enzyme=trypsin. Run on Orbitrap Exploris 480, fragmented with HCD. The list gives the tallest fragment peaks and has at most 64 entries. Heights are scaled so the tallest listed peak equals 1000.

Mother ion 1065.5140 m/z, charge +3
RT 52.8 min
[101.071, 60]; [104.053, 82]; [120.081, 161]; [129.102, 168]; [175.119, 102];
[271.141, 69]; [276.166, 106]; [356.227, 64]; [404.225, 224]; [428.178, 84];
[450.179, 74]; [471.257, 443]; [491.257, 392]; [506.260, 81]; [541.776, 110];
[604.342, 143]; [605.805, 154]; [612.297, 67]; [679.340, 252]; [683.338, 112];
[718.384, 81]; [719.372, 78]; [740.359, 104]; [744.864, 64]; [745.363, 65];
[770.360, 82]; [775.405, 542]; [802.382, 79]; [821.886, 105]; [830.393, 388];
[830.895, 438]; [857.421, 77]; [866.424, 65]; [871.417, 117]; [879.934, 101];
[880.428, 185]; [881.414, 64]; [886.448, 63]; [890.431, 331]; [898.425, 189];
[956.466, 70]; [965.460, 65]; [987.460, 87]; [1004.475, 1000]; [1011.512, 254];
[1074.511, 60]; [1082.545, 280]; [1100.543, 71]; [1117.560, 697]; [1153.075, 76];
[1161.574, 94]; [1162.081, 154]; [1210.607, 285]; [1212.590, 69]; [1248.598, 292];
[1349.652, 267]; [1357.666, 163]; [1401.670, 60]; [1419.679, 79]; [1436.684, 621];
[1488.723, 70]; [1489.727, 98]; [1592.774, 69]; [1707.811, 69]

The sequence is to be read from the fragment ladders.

The neutral mass is 3193.520 Da for the 3+ precursor at m/z 1065.5140.

Take water plus a proton (19.018) as the start and read the y series from the C-terminus:
y1 175.119: +156.101 = R
y2 276.166: +101.047 = T
y ion 404.225: +128.059 = possibly Q, or A + G
y ion 491.257: +87.032 = S
y ion 604.342: +113.085 = L/I
y ion 718.384: +114.042 = N
y ion 775.405: +57.021 = G
y ion 890.431: +115.026 = D
y ion 1004.475: +114.044 = N
y ion 1117.560: +113.085 = L/I
y ion 1248.598: +131.038 = M
y ion 1349.652: +101.054 = T
y ion 1436.684: +87.032 = S
y ion 1592.774: +156.090 = possibly R, or G + V
What is left from the last y ion to MH+: 1601.75 = a gap, left open

b ladder, starting at 1.007 for a proton, read from the N-terminus:
b ion 356.227: +355.220 = a gap, left open
b ion 471.257: +115.030 = D
b ion 683.338: +212.081 = possibly D + P
b ion 770.360: +87.022 = S
b ion 898.425: +128.065 = Q
b ion 1011.512: +113.087 = L/I
b ion 1082.545: +71.033 = A
b ion 1210.607: +128.062 = Q
b ion 1357.666: +147.059 = F
b ion 1488.723: +131.057 = M

The complement of y 1592.774 lies 114.04 from b 1488.723: N

From these steps alone: [355.220 Da]D[212.081 Da]SQLAQFMN[156.090 Da]STMLNDGNLS[128.059 Da]TR. L stands for leucine or isoleucine, which have the same mass.

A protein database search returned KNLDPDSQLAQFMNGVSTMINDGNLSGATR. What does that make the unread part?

KNL accounts for the 355.220 gap (calc. 355.222).
PD accounts for the 212.081 gap (calc. 212.080).
GV accounts for the 156.090 gap (calc. 156.090).
GA accounts for the 128.059 gap (calc. 128.059).
Whole peptide: calculated 3193.513 Da, measured 3193.520.

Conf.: 99%
Marked peaks:
  101.071 imm(Q)
  104.053 imm(M)
  120.081 imm(F)
  175.119 y(1)
  271.141 int(NGV)
  276.166 y(2)
  356.227 b(3)
  404.225 y(4)
  428.178 int(PDSQ)
  450.179 int(FMNG)
  471.257 b(4)
  491.257 y(5)
  506.260 b(9)++
  541.776 b(10)++
  604.342 y(6)
  605.805 b(11)++
  612.297 int(PDSQLA)
  679.340 b(12)++
  683.338 b(6)
  718.384 y(7)
  744.864 b(13)++
  745.363 b(13)++ M+1
  770.360 b(7)
  775.405 y(8)
  821.886 b(15)-NH3++
  830.393 b(15)++
  830.895 b(15)++ M+1
  871.417 b(16)-NH3++
  879.934 b(16)++
  880.428 b(16)++ M+1
  890.431 y(9)
  898.425 b(8)
  965.460 b(18)-NH3++
  987.460 y(10)-NH3
  1004.475 y(10)
  1011.512 b(9)
  1082.545 b(10)
  1100.543 y(11)-NH3
  1117.560 y(11)
  1210.607 b(11)
  1248.598 y(12)
  1349.652 y(13)
  1357.666 b(12)
  1436.684 y(14)
  1488.723 b(13)
  1489.727 b(13) M+1
  1592.774 y(16)